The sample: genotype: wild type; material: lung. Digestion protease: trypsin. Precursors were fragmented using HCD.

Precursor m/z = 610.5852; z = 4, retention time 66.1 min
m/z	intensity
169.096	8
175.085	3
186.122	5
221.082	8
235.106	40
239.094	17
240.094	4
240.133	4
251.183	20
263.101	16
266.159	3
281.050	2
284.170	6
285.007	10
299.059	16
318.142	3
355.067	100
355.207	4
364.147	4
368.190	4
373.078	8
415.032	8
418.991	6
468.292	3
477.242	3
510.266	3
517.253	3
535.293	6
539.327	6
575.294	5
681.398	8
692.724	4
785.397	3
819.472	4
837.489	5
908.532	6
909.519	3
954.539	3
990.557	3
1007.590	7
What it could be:
#1 DFTPAAQAAFQK(+57.02)VVAGVAAALAHK (70%)
Observed mass: 2438.312 Da
Peak identities:
m/z 284.17: y2+
m/z 355.21: y3+
m/z 468.29: y4+
m/z 539.33: y5+
m/z 681.40: y7+
m/z 837.49: y9+
m/z 908.53: y10+
m/z 1007.59: y11+
m/z 819.47: y16++
m/z 954.54: y19++
m/z 692.72: y21+++
m/z 263.10: b2+
m/z 364.15: b3+
m/z 266.16: y2-H2O+
m/z 235.11: a2+
m/z 240.13: PAA internal
m/z 368.19: PAAQ internal
m/z 510.27: PAAQAA internal